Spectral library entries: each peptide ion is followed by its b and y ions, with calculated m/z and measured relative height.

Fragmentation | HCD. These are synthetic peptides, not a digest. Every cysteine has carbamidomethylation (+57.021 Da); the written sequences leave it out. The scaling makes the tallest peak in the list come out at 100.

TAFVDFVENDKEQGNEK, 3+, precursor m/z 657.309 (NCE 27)
Mz 147.113 Int 3 (y1)
Mz 173.092 Int 44 (b2)
Mz 276.155 Int 2 (y2)
Mz 320.160 Int 23 (b3)
Mz 419.229 Int 3 (b4)
Mz 447.220 Int 5 (y4)
Mz 531.247 Int 3 (y9++)
Mz 534.256 Int 1 (b5)
Mz 575.278 Int 3 (y5)
Mz 595.768 Int 7 (y10++)
Mz 645.302 Int 12 (y11++)
Mz 704.321 Int 4 (y6)
Mz 718.836 Int 23 (y12++)
Mz 776.350 Int 97 (y13++)
Mz 825.884 Int 62 (y14++)
Mz 832.416 Int 4 (y7)
Mz 899.418 Int 100 (y15++)
Mz 934.937 Int 8 (y16++)
Mz 947.443 Int 2 (y8)
Mz 1061.486 Int 6 (y9)
Mz 1190.528 Int 7 (y10)
Mz 1289.597 Int 2 (y11)

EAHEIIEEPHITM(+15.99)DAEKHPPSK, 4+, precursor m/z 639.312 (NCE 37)
Mz 147.113 Int 14 (y1)
Mz 201.087 Int 2 (b2)
Mz 234.145 Int 7 (y2)
Mz 283.158 Int 4 (y5++)
Mz 331.198 Int 26 (y3)
Mz 338.146 Int 31 (b3)
Mz 428.250 Int 100 (y4)
Mz 447.246 Int 6 (y8++)
Mz 467.188 Int 24 (b4)
Mz 502.917 Int 3 (y13+++)
Mz 535.268 Int 4 (y14+++)
Mz 565.309 Int 12 (y5)
Mz 578.277 Int 4 (y10++)
Mz 580.273 Int 19 (b5)
Mz 593.280 Int 4 (b10++)
Mz 685.343 Int 4 (y12++)
Mz 693.357 Int 8 (b6)
Mz 802.398 Int 9 (y14++)
Mz 822.399 Int 11 (b7)
Mz 893.484 Int 3 (y8)
Mz 951.442 Int 9 (b8)
Mz 1256.594 Int 3 (y11)

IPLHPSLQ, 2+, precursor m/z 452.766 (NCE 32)
Mz 147.076 Int 100 (y1)
Mz 211.144 Int 11 (b2)
Mz 260.160 Int 28 (y2)
Mz 323.190 Int 12 (b6++)
Mz 347.193 Int 5 (y3)
Mz 396.224 Int 27 (y7++)
Mz 444.245 Int 83 (y4)
Mz 461.287 Int 26 (b4)
Mz 581.304 Int 16 (y5)
Mz 645.372 Int 53 (b6)
Mz 694.388 Int 10 (y6)
Mz 758.456 Int 10 (b7)
Mz 791.441 Int 82 (y7)

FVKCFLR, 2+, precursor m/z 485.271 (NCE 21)
Mz 175.119 Int 7 (y1)
Mz 247.144 Int 27 (b2)
Mz 288.203 Int 3 (y2)
Mz 362.202 Int 100 (y5++)
Mz 375.239 Int 3 (b3)
Mz 411.736 Int 22 (y6++)
Mz 435.271 Int 8 (y3)
Mz 535.270 Int 3 (b4)
Mz 595.302 Int 49 (y4)
Mz 723.397 Int 86 (y5)
Mz 795.422 Int 5 (b6)
Mz 822.465 Int 4 (y6)

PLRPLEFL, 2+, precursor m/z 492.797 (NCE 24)
Mz 132.102 Int 28 (y1)
Mz 211.144 Int 5 (b2)
Mz 279.170 Int 52 (y2)
Mz 353.716 Int 19 (b6++)
Mz 367.245 Int 15 (b3)
Mz 427.250 Int 44 (b7++)
Mz 577.382 Int 8 (b5)
Mz 618.350 Int 12 (y5)
Mz 706.425 Int 100 (b6)
Mz 774.451 Int 10 (y6)
Mz 853.493 Int 37 (b7)
Mz 887.535 Int 8 (y7)

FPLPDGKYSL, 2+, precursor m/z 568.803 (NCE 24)
Mz 132.102 Int 4 (y1)
Mz 219.134 Int 7 (y2)
Mz 245.128 Int 37 (b2)
Mz 358.213 Int 35 (b3)
Mz 382.197 Int 1 (y3)
Mz 390.200 Int 12 (y7++)
Mz 446.742 Int 20 (y8++)
Mz 455.265 Int 1 (b4)
Mz 459.740 Int 2 (b8++)
Mz 495.269 Int 31 (y9++)
Mz 567.314 Int 5 (y5)
Mz 570.292 Int 2 (b5)
Mz 682.341 Int 4 (y6)
Mz 755.409 Int 4 (b7)
Mz 779.393 Int 100 (y7)
Mz 892.477 Int 25 (y8)
Mz 918.472 Int 5 (b8)
Mz 989.530 Int 4 (y9)
Mz 1005.504 Int 3 (b9)

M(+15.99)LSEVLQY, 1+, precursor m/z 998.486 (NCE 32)
Mz 261.127 Int 100 (b2)
Mz 310.140 Int 13 (y2)
Mz 348.159 Int 26 (b3)
Mz 423.224 Int 7 (y3)
Mz 477.201 Int 70 (b4)
Mz 576.270 Int 65 (b5)
Mz 689.354 Int 13 (b6)
Mz 817.412 Int 4 (b7)

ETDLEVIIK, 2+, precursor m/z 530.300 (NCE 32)
Mz 147.113 Int 47 (y1)
Mz 231.098 Int 9 (b2)
Mz 260.197 Int 50 (y2)
Mz 346.124 Int 4 (b3)
Mz 357.742 Int 5 (y6++)
Mz 373.281 Int 37 (y3)
Mz 459.209 Int 2 (b4)
Mz 472.349 Int 49 (y4)
Mz 601.392 Int 100 (y5)
Mz 687.320 Int 1 (b6)
Mz 714.476 Int 36 (y6)
Mz 829.503 Int 54 (y7)
Mz 930.551 Int 7 (y8)

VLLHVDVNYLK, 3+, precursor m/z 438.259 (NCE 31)
Mz 147.113 Int 20 (y1)
Mz 213.160 Int 8 (b2)
Mz 260.197 Int 11 (y2)
Mz 423.260 Int 7 (y3)
Mz 463.303 Int 6 (b4)
Mz 494.267 Int 100 (y8++)
Mz 537.303 Int 9 (y4)
Mz 550.809 Int 27 (y9++)
Mz 562.371 Int 1 (b5)
Mz 607.351 Int 22 (y10++)
Mz 636.372 Int 12 (y5)
Mz 677.398 Int 7 (b6)
Mz 751.398 Int 28 (y6)
Mz 776.466 Int 2 (b7)
Mz 850.467 Int 46 (y7)
Mz 890.509 Int 3 (b8)
Mz 987.526 Int 10 (y8)